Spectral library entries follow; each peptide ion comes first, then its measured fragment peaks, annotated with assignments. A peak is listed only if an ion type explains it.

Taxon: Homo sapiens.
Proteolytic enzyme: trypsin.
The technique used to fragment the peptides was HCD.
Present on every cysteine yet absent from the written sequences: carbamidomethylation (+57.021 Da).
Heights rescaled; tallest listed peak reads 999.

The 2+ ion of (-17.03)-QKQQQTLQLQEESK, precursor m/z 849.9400
101.072 285 imm(Q)
102.055 116 imm(E)
129.102 999 y1-H2O
130.087 223 y1-NH3
147.113 265 y1
216.134 133 y2-H2O
222.124 316 b2-H2O
234.145 489 y2
240.098 180 internal-QE-H2O
240.135 330 b2
241.081 120 internal-EE-H2O
242.150 168 internal-LQ
257.124 117 internal-QQ
257.160 78 internal-KQ
258.108 92 internal-QE
259.093 85 internal-EE
345.177 272 y3-H2O
350.182 271 b3-H2O
351.167 279 b3-NH3
363.186 124 y3
368.193 246 b3
385.221 126 internal-KQQ
387.150 75 internal-QEE
474.224 145 y4-H2O
479.226 130 b4-NH3
492.231 296 y4
496.254 197 b4
602.278 106 y5-H2O
603.260 216 y5-NH3
607.284 105 b5-NH3
620.289 244 y5
624.305 86 b5
725.358 79 b6
733.369 379 y6
820.426 82 b7-H2O
841.421 78 precursor-NH3++
843.414 90 y7-H2O
844.406 174 y7-NH3
861.432 195 y7
974.515 265 y8
1075.568 225 y9
1186.586 113 y10-NH3
Match confidence: 99%